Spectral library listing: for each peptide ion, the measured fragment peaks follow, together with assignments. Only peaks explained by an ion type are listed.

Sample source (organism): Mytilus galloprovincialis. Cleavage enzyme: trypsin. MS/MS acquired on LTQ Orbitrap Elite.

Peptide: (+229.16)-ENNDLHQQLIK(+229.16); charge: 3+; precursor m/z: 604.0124
101.071: 0.019 = immonium Q
110.071: 0.542 = immonium H
223.155: 0.024 = internal LH-CO
230.170: 0.284 = tag ion
251.150: 0.040 = internal LH
266.124: 0.027 = internal HQ
359.214: 0.021 = b1+
376.276: 0.377 = y1+
473.255: 0.027 = b2+
489.360: 0.184 = y2+
587.299: 0.070 = b3+
685.293: 0.019 = b4-NH3+
702.326: 1.000 = b4+
713.476: 0.039 = y4-NH3+
730.502: 0.167 = y4+
787.412: 0.062 = a5+
815.410: 0.447 = b5+
841.531: 0.053 = y5-NH3+
858.559: 0.084 = y5+
924.476: 0.029 = a6+
952.463: 0.032 = b6+
Probability correct: 99%